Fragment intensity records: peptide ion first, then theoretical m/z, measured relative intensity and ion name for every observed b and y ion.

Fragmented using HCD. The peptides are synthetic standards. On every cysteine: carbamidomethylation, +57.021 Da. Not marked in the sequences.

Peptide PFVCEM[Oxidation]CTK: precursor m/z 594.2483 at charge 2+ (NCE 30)
147.113 11 y1
245.128 100 b2
248.160 6 y2
344.197 18 b3
408.191 10 y3
422.654 5 y6^2
472.188 6 y7^2
504.228 7 b4
545.722 5 y8^2
555.227 12 y4
633.270 4 b5
684.269 18 y5
780.305 42 b6
844.300 81 y6
943.368 95 y7
1090.437 47 y8

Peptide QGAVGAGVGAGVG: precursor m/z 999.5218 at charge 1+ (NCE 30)
175.108 3 y2
186.087 14 b2
232.129 6 y3
257.124 54 b3
303.166 9 y4
356.193 58 b4
360.188 23 y5
413.214 66 b5
459.256 16 y6
484.251 39 b6
516.278 29 y7
541.273 100 b7
587.315 9 y8
640.341 63 b8
644.336 29 y9
697.363 34 b9
743.405 9 y10
768.400 22 b10
825.421 27 b11
924.490 12 b12

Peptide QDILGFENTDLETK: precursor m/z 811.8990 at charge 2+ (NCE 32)
147.113 7 y1
244.093 100 b2
248.160 28 y2
357.177 95 b3
377.203 12 y3
470.261 5 b4
490.287 27 y4
527.282 2 b5
548.761 1 y9^2
605.314 15 y5
633.814 2 y11^2
706.362 12 y6
803.393 19 b7
820.405 24 y7
949.447 33 y8
1096.516 25 y9
1153.537 100 y10
1266.621 43 y11
1379.705 8 y12
1494.732 3 y13

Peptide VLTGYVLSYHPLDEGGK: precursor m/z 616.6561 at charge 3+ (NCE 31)
131.081 2 y3^2
147.113 8 y1
204.134 6 y2
213.160 76 b2
261.156 19 y3
314.207 10 b3
358.185 7 y7^2
371.229 2 b4
390.198 31 y4
426.714 10 y8^2
505.225 10 y5
508.246 5 y9^2
534.292 11 b5
551.762 18 y10^2
608.304 46 y11^2
618.309 6 y6
657.838 38 y12^2
715.362 100 y7
739.370 19 y13^2
767.880 37 y14^2
818.404 76 y15^2
852.421 31 y8
874.946 9 y16^2
1015.484 16 y9
1102.516 40 y10
1215.600 30 y11
1314.669 6 y12

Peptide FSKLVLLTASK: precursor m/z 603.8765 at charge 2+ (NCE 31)
147.113 32 y1
234.145 28 y2
235.108 18 b2
305.182 18 y3
363.203 19 b3
406.230 25 y4
476.287 42 b4
486.826 69 y9^2
519.314 29 y5
530.342 40 y10^2
575.355 16 b5
632.398 57 y6
731.466 100 y7
844.550 96 y8
972.645 22 y9
1059.677 8 y10
1060.640 8 b10

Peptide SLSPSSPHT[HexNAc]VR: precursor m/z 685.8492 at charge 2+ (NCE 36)
175.119 11 y1
201.123 84 b2
288.155 20 b3
812.426 48 y5
899.458 24 y6
986.490 20 y7
1083.543 100 y8
1170.575 28 y9

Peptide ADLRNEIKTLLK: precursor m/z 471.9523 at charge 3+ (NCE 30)
147.113 67 y1
187.071 15 b2
187.144 17 y3^2
260.197 28 y2
301.715 10 y5^2
350.175 17 b6^2
358.257 38 y6^2
373.281 12 y3
456.257 5 b4
470.764 3 b8^2
474.329 60 y4
521.288 23 b9^2
557.851 5 y9^2
570.299 10 b5
577.830 33 b10^2
602.424 57 y5
614.393 35 y10^2
634.372 12 b11^2
671.906 55 y11^2
699.342 100 b6
715.508 5 y6
812.426 53 b7
940.521 17 b8

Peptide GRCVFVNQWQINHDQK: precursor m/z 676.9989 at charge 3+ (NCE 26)
275.171 38 y2
481.237 12 b8^2
620.297 25 b5
641.300 25 y5
719.366 38 b6
754.384 38 y6
833.409 25 b7
877.913 100 b14^2
882.443 38 y7
941.942 12 b15^2
961.467 38 b8
1068.522 25 y8

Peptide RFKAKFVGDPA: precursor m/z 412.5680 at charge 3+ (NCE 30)
187.108 50 y2
304.177 1 b2
316.206 4 b5^2
389.740 8 b6^2
432.272 2 b3
439.274 12 b7^2
466.764 4 y9^2
467.785 13 b8^2
503.309 4 b4
525.298 100 b9^2
573.825 2 b10^2
631.404 6 b5
778.472 2 b6

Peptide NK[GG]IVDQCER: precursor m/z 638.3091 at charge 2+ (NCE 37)
175.119 18 y1
304.162 5 y2
357.188 33 b2
464.192 9 y3
470.272 14 b3
581.288 2 y8^2
592.251 50 y4
707.278 43 y5
806.346 96 y6
919.430 100 y7
1161.568 2 y8

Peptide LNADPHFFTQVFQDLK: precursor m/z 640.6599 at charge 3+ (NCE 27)
147.113 5 y1
228.134 41 b2
260.197 17 y2
299.171 6 b3
324.659 1 b6^2
325.679 3 y5^2
375.224 6 y3
414.198 12 b4
503.282 7 y4
522.251 3 b9^2
586.280 3 b10^2
635.814 1 b11^2
648.310 2 b6
650.351 28 y5
705.364 10 y11^2
749.419 19 y6
753.891 100 y12^2
811.404 5 y13^2
846.923 29 y14^2
877.478 6 y7
887.433 2 b15^2
903.944 39 y15^2
942.447 2 b8
978.525 6 y8
1043.495 2 b9
1125.594 8 y9
1171.553 2 b10
1270.621 1 b11
1272.662 8 y10

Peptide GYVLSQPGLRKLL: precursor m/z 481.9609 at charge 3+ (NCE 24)
132.102 16 y1
221.092 37 b2
245.186 1 y2
320.160 30 b3
398.774 15 y7^2
433.245 3 b4
462.803 5 y8^2
506.319 73 y9^2
562.861 100 y10^2
612.395 89 y11^2
699.488 1 y6
796.540 31 y7
1011.631 3 y9